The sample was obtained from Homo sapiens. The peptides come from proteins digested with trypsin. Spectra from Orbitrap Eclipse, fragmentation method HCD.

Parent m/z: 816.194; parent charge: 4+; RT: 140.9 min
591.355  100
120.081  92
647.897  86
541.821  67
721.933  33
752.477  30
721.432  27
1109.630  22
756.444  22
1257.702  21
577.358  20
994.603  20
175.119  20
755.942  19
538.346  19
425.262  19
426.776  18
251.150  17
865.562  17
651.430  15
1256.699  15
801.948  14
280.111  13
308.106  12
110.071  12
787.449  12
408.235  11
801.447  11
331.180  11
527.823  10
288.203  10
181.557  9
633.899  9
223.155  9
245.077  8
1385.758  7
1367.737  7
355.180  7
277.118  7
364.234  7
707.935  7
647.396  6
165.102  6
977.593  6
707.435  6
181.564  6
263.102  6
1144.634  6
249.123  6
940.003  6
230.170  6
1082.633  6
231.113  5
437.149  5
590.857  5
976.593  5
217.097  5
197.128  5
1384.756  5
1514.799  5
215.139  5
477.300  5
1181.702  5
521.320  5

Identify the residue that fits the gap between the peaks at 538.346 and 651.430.
The difference is 113.084, which corresponds to leucine or isoleucine (L/I), residue mass 113.084.

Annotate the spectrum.
591.355: b5++, 120.081: immonium F, 647.897: b6++, 541.821: b4++, 721.933: b7++ isotope, 752.477: y6+, 721.432: b7++, 1109.630: y9+, 1257.702: y10+ isotope, 994.603: y8+, 175.119: y1+, 538.346: y4+, 425.262: y3+, 426.776: b2++, 251.150: internal LH, 865.562: y7+, 651.430: y5+, 1256.699: y10+, 801.948: b8++ isotope, 280.111: internal FC[Carbamidomethyl]-CO, 308.106: internal FC[Carbamidomethyl], 110.071: immonium H, 408.235: y3-NH3+, 801.447: b8++, 288.203: y2+, 223.155: internal LH-CO, 245.077: internal DE, 1385.758: y11+ isotope, 1367.737: y11-NH3+, 277.118: internal FE, 364.234: internal LLH, 977.593: y8-H2O+ isotope, 263.102: internal FD, 249.123: internal FE-CO, 1082.633: b4+, 437.149: internal C[Carbamidomethyl]FE, 976.593: y8-H2O+, 197.128: internal LT-H2O, 1384.756: y11+, 215.139: internal LT, 477.300: b3++, 1181.702: b5+, 521.320: y4-NH3+

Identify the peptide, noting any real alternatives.
[TMTpro]-K[TMTpro]DTEVLFC[Carbamidomethyl]FEQFDELTLLHLR (99%)